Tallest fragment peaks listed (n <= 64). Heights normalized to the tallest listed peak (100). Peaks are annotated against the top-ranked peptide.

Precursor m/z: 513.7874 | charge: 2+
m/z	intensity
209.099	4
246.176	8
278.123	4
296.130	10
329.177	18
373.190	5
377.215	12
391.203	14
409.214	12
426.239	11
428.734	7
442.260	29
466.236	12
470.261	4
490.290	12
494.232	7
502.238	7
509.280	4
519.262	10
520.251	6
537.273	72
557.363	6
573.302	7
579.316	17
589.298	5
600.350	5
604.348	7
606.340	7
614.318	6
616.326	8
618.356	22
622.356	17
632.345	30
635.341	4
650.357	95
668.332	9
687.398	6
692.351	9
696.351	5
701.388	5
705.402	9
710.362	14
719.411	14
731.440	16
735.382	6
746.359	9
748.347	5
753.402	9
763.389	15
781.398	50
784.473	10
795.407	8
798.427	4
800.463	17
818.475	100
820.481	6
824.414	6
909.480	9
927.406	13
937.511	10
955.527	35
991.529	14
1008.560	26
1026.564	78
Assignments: y7 at 818.475, b6 at 650.357, precursor at 1026.564, b5 at 537.273, b7 at 781.398, y8 at 955.527, b6-H2O at 632.345, internal SIQI at 442.260, y5 at 618.356, internal SIQ at 329.177, a6 at 622.356, y7-H2O at 800.463, y6 at 731.440, b7-H2O at 763.389, b7++ at 391.203, b4 at 409.214, y4 at 490.290, y3 at 377.215, internal HSIQ at 466.236, b5-H2O at 519.262, b3 at 296.130, y8-H2O at 937.511, a7 at 753.402, b8 at 909.480, y2 at 246.176, b5-NH3 at 520.251, internal QIM at 373.190, b2 at 209.099, a5 at 509.280, b3-H2O at 278.123
Call: AHSIQIMKV
Probability correct: 0.99
Modifications: none | Formula: C45H79N13O12S | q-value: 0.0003 | Measured neutral mass: 1025.560 Da

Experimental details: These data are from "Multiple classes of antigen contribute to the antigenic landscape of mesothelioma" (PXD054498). The sample comes from Homo sapiens. Pleural effusion cells lysed; HLA class I complexes immunoprecipitated with W6/32 on Protein A resin, eluted with 10% acetic acid, filtered through a 5 kDa cutoff; Evosep One Whisper 20 SPD, timsTOF Pro 2 DDA with iRT peptides. Conditions of this sample: material: pleural effusion cells; clinical group: epithelioid malignant pleural mesothelioma; extract: HLA class I peptides (W6/32 immunoprecipitation). These peptides were analyzed without prior protease digestion. Note that the instrument was Bruker Daltonics timsTOF series.